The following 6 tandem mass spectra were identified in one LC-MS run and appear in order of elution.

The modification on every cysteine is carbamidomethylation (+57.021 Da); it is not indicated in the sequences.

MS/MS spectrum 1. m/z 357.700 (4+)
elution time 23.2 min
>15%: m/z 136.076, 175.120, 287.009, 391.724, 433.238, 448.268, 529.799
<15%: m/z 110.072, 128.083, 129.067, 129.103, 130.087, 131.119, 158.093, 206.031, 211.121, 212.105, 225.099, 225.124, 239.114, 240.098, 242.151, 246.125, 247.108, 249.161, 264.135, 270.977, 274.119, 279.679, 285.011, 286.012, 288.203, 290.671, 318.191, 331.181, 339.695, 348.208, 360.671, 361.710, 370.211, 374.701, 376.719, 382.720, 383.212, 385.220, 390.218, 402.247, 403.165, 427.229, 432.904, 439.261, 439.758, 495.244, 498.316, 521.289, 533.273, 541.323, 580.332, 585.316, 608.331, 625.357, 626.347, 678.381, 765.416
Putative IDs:
1) IQQYISHRNIR (high)
Modified residues: none
Backbone bonds with an ion: 9 of 10
Fragment ions: immonium H = 110.072, immonium Y = 136.076, y1-NH3 = 158.093, y1 = 175.120, int SH = 225.099, b2-NH3 = 225.124, b2 = 242.151, y4++ = 279.679, y2 = 288.203, y5-NH3++ = 339.695, y5++ = 348.208, b3 = 370.211, y6-H2O++ = 382.720, y6-NH3++ = 383.212, y3-NH3 = 385.220, y6++ = 391.724, y3 = 402.247, y7-H2O++ = 439.261, y7-NH3++ = 439.758, y7++ = 448.268, int SHRN = 495.244, y8-NH3++ = 521.289, y8++ = 529.799, b4 = 533.273, y4-NH3 = 541.323, y9-NH3++ = 585.316, y5-NH3 = 678.381, y6-NH3 = 765.416

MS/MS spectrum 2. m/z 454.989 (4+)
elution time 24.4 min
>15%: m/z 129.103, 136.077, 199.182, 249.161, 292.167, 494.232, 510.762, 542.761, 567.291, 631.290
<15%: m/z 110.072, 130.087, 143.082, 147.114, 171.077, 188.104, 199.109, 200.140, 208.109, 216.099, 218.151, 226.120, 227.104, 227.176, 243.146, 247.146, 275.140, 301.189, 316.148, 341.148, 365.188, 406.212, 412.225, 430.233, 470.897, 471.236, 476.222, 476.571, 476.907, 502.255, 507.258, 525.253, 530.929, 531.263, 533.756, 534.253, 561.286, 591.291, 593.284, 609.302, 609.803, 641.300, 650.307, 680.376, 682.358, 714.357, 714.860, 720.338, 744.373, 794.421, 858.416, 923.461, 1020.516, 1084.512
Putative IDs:
1) IIYKNTPENLHEM(ox)AK (very high)
Modified residues: oxidation on M13
Backbone bonds with an ion: 12 of 14
Fragment ions: immonium H = 110.072, y1-H2O = 129.103, y1-NH3 = 130.087, immonium Y = 136.077, y1 = 147.114, int NT-CO = 188.104, int TP = 199.109, a2 = 199.182, y2-H2O = 200.140, int NT = 216.099, y2 = 218.151, int PE = 227.104, b2 = 227.176, int KN = 243.146, int YK = 292.167, y3-CH4SO = 301.189, y5++ = 316.148, int PEN = 341.148, y3 = 365.188, int YKN = 406.212, y4-CH4SO = 430.233, y4-H2O = 476.222, y12+++ = 476.571, y12+++ isotope = 476.907, y4 = 494.232, int YKNT = 507.258, y9-CH4SO++ = 510.762, y13+++ = 530.929, y13+++ isotope = 531.263, y9-H2O++ = 533.756, y9-NH3++ = 534.253, y9++ = 542.761, y10-CH4SO++ = 561.286, y5-CH4SO = 567.291, int PENLH = 591.291, y10++ = 593.284, y5 = 631.290, y11-H2O++ = 641.300, y11++ = 650.307, y6-CH4SO = 680.376, y12-CH4SO++ = 682.358, y12++ = 714.357, y12++ isotope = 714.860, int PENLHE = 720.338, y6 = 744.373, y7-CH4SO = 794.421, y7 = 858.416, y8-CH4SO = 923.461, y9-CH4SO = 1020.516, y9 = 1084.512

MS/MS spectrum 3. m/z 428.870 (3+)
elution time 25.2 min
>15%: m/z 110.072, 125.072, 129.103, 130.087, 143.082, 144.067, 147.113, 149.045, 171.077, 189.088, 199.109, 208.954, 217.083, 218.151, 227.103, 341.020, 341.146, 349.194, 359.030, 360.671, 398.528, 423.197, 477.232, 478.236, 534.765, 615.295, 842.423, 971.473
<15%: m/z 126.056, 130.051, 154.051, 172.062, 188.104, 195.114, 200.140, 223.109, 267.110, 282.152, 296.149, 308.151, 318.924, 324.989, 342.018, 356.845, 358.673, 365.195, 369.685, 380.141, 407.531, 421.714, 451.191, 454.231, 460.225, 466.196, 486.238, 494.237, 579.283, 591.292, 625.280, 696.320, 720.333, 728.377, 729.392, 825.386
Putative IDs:
1) N(deam)TPENLHEMAK (very high)
Modified residues: deamidation on N1
Backbone bonds with an ion: 9 of 10
Fragment ions: immonium H = 110.072, y1-H2O = 129.103, y1-NH3 = 130.087, y1 = 147.113, a2 = 189.088, y2-H2O = 200.140, b2 = 217.083, y2 = 218.151, y5++ = 308.151, int PEN = 341.146, y3 = 349.194, y9+++ = 356.845, int NLH = 365.195, y7++ = 421.714, parent-NH3+++ = 423.197, int PENL = 454.231, y4-H2O = 460.225, y8-H2O++ = 477.232, y4 = 478.236, y8++ = 486.238, int ENLH = 494.237, y9++ = 534.765, int PENLH = 591.292, y5 = 615.295, int PENLHE = 720.333, y6 = 728.377, y7 = 842.423, y8 = 971.473

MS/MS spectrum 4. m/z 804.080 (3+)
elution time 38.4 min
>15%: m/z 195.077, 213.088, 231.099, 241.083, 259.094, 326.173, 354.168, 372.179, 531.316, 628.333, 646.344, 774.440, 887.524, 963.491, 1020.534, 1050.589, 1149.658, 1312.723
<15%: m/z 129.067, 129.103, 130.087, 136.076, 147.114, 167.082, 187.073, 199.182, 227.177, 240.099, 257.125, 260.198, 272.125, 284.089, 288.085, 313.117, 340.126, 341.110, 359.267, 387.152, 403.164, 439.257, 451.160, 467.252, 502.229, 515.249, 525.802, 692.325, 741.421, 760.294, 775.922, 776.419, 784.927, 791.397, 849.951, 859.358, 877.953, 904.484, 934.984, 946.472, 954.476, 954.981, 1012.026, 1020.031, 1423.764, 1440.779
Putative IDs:
1) EEIIGNGEQQYVYLKDGDVIK (very high)
Modified residues: none
Backbone bonds with an ion: 17 of 20
Fragment ions: y1-H2O = 129.103, y1-NH3 = 130.087, immonium Y = 136.076, y1 = 147.114, int GE = 187.073, int II-CO = 199.182, int II = 227.177, a2 = 231.099, b2-H2O = 241.083, int QQ = 257.125, b2 = 259.094, y2 = 260.198, int GDV = 272.125, int DGD = 288.085, b3-H2O = 354.168, y3 = 359.267, b3 = 372.179, int DGDV = 387.152, b4-H2O = 467.252, y9++ = 525.802, y5 = 531.316, y6-H2O = 628.333, y6 = 646.344, y7 = 774.440, y13-H2O++ = 775.922, y13-H2O++ isotope = 776.419, y13++ = 784.927, y15++ = 877.953, y8 = 887.524, y16++ = 934.984, y17-H2O++ = 954.476, y17-NH3++ = 954.981, y17++ = 963.491, y18++ = 1020.031, y18++ isotope = 1020.534, y9 = 1050.589, y10 = 1149.658, y11 = 1312.723, y12-NH3 = 1423.764, y12 = 1440.779

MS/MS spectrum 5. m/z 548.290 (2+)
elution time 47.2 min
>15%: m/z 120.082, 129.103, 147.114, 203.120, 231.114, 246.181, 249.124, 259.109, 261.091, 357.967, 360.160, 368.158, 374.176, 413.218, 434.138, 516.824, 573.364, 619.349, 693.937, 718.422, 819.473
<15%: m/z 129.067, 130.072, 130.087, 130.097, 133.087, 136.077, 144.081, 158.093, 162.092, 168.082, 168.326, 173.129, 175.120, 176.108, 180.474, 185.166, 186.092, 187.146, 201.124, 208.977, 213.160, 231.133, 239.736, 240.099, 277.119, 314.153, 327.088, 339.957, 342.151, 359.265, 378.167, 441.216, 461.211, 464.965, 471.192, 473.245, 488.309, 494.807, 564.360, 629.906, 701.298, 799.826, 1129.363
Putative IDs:
1) (ac)-SFTVMELVK (high)
Modified residues: acetylation on the N-terminus
Backbone bonds with an ion: 7 of 8
Fragment ions: immonium F = 120.082, y1-H2O = 129.103, y1-NH3 = 130.087, y1 = 147.114, int TV-CO = 173.129, int LV-CO = 185.166, int TV = 201.124, int LV = 213.160, y2 = 246.181, a2 = 249.124, b2-H2O = 259.109, int ME = 261.091, b2 = 277.119, y3 = 359.265, b3-H2O = 360.160, int MEL = 374.176, b3 = 378.167, int TVME = 461.211, int VMEL = 473.245, y4 = 488.309, y5 = 619.349, y6 = 718.422, y7 = 819.473

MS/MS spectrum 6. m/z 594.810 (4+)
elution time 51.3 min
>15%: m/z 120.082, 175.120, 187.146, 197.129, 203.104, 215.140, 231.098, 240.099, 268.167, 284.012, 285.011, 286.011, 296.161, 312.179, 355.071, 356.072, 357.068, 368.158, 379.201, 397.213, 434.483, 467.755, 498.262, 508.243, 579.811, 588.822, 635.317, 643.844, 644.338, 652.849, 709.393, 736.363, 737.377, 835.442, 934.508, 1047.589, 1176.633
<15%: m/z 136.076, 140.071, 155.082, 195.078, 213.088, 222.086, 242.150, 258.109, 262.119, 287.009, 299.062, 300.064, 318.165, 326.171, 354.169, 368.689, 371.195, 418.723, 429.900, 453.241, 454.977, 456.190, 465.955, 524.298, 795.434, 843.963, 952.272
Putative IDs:
1) (pyro)-QALTEFNTAIQEIVVTHWHR (very high)
Modified residues: cyclisation to pyroglutamate on the N-terminus
Backbone bonds with an ion: 14 of 19
Fragment ions: immonium F = 120.082, a2 = 155.082, y1 = 175.120, int LT-CO = 187.146, int LT-H2O = 197.129, int TE-CO = 203.104, int TE-H2O = 213.088, int LT = 215.140, int TE = 231.098, int QE-H2O = 240.099, int IQ = 242.150, int QE = 258.109, int FN = 262.119, a3 = 268.167, b3 = 296.161, y2 = 312.179, y4++ = 318.165, y5++ = 368.689, int IQE = 371.195, b4-H2O = 379.201, b4 = 397.213, y7++ = 467.755, y3 = 498.262, b5-H2O = 508.243, y8++ = 524.298, y9-H2O++ = 579.811, y9++ = 588.822, y4 = 635.317, y10-H2O++ = 643.844, y10-NH3++ = 644.338, y10++ = 652.849, y11++ = 709.393, y5 = 736.363, y13++ = 795.434, y6 = 835.442, y7 = 934.508, y8 = 1047.589, y9 = 1176.633

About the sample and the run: Species: Homo sapiens. The peptides come from proteins digested with trypsin. Acquired with HCD fragmentation.